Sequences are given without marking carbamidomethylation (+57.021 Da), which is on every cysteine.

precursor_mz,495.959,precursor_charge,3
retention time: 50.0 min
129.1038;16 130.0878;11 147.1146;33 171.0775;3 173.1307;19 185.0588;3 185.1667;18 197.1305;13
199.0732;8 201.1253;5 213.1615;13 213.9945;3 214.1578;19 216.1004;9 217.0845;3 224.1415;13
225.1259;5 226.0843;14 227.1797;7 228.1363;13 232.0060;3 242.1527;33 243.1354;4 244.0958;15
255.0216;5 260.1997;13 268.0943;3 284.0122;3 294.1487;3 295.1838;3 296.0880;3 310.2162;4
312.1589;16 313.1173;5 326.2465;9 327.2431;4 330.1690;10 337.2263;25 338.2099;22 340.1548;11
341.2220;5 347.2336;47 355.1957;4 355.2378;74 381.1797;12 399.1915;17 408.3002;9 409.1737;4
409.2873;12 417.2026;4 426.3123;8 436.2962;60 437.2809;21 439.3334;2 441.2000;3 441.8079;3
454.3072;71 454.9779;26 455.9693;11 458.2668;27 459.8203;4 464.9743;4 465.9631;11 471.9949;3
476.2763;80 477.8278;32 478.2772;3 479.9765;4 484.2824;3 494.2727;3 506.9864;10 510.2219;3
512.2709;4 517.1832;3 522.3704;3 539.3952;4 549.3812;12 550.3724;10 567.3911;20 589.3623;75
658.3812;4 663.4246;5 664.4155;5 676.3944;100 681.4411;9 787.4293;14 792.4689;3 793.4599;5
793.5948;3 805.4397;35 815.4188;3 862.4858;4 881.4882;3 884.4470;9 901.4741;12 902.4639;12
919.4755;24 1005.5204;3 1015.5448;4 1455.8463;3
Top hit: QLLVINESIESIK [confident, 99%]
PTMs: none
Elemental formula: C66H116N16O22
Monoisotopic mass: 1484.8450 Da
Intensity explained: 79%
Source protein: Leucine rich adaptor protein 1-like (LURAP1L, Q8IV03)
Protein's organism: Homo sapiens
Measured neutral mass: 1484.855 Da
Fragment ions: y1-H2O 129.1038, y1-NH3 130.0878, y1 147.1146, int SI-CO 173.1307, int LV-CO 185.1667, int ES-H2O 199.0732, int SI 201.1253, int LV 213.1615, a2 214.1578, int NE-CO 216.1004, int ES 217.0845, b2-H2O 224.1415, b2-NH3 225.1259, int NE-H2O 226.0843, int LL 227.1797, int IN 228.1363, b2 242.1527, int IE 243.1354, int NE 244.0958, y2 260.1997, y5++ 295.1838, int ESI-H2O 312.1589, int LLV 326.2465, a3 327.2431, int ESI 330.1690, b3-H2O 337.2263, b3-NH3 338.2099, y3 347.2336, b3 355.2378, int SIES 417.2026, a4 426.3123, b4-H2O 436.2962, b4-NH3 437.2809, int LLVI 439.3334, b4 454.3072, y4-H2O 458.2668, y4 476.2763, a5 539.3952, b5-H2O 549.3812, b5 567.3911, y5 589.3623, y6-H2O 658.3812, b6-H2O 663.4246, b6-NH3 664.4155, y6 676.3944, b6 681.4411, y7-H2O 787.4293, b7-H2O 792.4689, b7-NH3 793.4599, y7 805.4397, y8-H2O 901.4741, y8-NH3 902.4639, y8 919.4755, y9-NH3 1015.5448

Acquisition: Biological source: Homo sapiens. Digestion protease: trypsin. The fragments were produced by HCD.